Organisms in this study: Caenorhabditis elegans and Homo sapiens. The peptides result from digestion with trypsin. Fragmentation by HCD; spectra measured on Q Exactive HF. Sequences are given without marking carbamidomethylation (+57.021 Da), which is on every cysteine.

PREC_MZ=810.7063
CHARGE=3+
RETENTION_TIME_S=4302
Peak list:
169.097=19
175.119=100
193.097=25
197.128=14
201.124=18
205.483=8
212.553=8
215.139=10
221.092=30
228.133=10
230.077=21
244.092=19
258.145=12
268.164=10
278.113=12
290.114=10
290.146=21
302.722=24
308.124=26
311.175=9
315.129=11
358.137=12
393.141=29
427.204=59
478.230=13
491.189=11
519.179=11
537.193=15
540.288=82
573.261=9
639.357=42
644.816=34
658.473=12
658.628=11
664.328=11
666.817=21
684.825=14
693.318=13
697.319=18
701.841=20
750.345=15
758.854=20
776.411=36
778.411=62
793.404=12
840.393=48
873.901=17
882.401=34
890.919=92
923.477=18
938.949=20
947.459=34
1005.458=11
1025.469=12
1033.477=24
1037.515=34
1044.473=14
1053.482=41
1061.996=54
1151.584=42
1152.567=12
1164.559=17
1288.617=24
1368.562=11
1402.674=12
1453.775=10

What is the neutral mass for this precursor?
The m/z less the proton mass (1.00728), all multiplied by 3, is 2429.097 Da.

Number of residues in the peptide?
Residue count: 21.

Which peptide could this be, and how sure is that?
1. SGYGGDITYNNHNNFHVLHDR 99%

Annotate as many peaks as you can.
  175.12 y1
  193.10 internal GY-28
  197.13 internal IT-18
  215.14 internal IT
  221.09 internal GY
  230.08 internal GGD
  278.11 internal YN
  290.11 b3-18
  290.15 y2
  308.12 b3
  311.18 y5-18^2
  393.14 internal YGGD
  427.20 y3
  519.18 b6-18
  537.19 b6
  540.29 y4
  639.36 y5
  644.82 y10^2
  693.32 y11-17^2
  701.84 y11^2
  750.35 y12-17^2
  758.85 y12^2
  776.41 y6
  840.39 y13^2
  882.40 y14-17^2
  890.92 y14^2
  923.48 y7
  938.95 y15-17^2
  947.46 y15^2
  1033.48 y17^2
  1037.52 y8
  1053.48 y18-17^2
  1062.00 y18^2
  1151.58 y9
  1288.62 y10
  1402.67 y11

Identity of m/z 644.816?
m/z 644.816 = y10^2; the last 10 residues (HNNFHVLHDR), charge 2+.